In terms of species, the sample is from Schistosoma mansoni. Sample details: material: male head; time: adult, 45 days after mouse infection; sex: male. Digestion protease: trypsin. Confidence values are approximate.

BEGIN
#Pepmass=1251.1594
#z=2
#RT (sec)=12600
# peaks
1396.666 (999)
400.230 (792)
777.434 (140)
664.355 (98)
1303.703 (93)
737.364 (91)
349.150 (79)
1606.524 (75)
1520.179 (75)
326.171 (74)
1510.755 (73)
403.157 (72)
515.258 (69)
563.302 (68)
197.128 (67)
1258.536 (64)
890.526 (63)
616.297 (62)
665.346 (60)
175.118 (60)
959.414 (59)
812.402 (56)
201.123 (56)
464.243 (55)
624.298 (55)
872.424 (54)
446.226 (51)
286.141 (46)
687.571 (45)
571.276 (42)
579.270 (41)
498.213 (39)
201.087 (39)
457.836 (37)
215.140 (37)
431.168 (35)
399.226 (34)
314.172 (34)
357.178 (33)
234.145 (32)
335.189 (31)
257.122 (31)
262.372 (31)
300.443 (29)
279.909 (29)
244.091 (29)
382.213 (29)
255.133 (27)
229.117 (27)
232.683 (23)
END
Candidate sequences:
1. AEISDVANAVLDGADGLILTVETSK (strong)
Formula: C107H181N27O41
Calculated mass: 2500.2908 Da
Intensity explained: 17%
Backbone bonds with an ion: 10 of 24
Protein: Pyruvate kinase (A0A5K4EZZ9)
Location: 339-363
Residues the ladder does not order: A1-E2, S4-D12, G13-L17, S24-K25
Fragment matches:
- y2, 234.145
- y3, 335.189
- y4, 464.243
- y5, 563.302
- y6, 664.355
- y7, 777.434
- y8, 890.526
- y13, 1303.703
- b2, 201.087
- b3, 314.172
- y4-H2O, 446.226
- b5-H2O, 498.213